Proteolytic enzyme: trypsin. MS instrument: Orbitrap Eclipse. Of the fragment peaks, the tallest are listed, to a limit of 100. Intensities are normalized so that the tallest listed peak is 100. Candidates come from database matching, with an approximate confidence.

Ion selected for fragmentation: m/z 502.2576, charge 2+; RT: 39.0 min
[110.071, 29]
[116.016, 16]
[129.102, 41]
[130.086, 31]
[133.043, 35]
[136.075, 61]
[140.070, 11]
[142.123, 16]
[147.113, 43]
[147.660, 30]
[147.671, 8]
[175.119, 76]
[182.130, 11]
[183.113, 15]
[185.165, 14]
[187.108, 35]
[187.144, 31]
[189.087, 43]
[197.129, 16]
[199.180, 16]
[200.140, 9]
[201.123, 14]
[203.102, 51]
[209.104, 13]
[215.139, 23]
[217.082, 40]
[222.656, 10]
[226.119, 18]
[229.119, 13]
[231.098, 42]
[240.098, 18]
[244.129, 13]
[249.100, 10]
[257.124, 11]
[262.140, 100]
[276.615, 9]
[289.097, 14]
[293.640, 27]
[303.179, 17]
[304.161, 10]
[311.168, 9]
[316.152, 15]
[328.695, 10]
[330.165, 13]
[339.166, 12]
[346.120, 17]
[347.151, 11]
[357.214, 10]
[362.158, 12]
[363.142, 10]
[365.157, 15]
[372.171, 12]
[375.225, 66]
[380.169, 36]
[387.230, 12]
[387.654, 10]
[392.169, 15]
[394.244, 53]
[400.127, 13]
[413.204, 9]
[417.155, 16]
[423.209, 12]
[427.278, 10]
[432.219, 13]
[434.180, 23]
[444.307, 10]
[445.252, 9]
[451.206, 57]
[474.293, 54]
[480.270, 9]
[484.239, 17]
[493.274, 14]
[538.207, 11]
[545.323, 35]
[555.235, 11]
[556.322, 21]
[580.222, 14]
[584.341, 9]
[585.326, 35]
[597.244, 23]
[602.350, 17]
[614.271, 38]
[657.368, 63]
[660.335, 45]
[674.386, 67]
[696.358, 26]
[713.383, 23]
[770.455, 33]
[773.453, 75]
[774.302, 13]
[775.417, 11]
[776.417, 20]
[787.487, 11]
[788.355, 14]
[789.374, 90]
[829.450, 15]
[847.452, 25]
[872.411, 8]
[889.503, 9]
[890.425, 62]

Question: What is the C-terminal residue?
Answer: Arginine, symbol R.

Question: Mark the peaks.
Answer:
m/z 175.119: y(1) +R
m/z 303.179: y(2) +Q
m/z 432.219: y(3) +E
m/z 660.335: y(5) +DL
m/z 789.374: y(6) +E
m/z 890.425: y(7) +T
m/z 215.139: b(2) +LT
m/z 872.411: y(7)-H2O
m/z 197.129: b(2)-H2O
m/z 187.144: a(2)

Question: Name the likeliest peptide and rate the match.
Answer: LTEDLEQR (prob. 0.99)
Probable co-eluting peptide: NQHAYC(cam)QQVLDK (3+, m/z 501.91): y(1) 147.113, y(2) 262.140, y(3) 375.225, b(3) 380.169, b(4) 451.206, y(4) 474.293, y(5) 602.350, b(5) 614.271, b(6) 774.302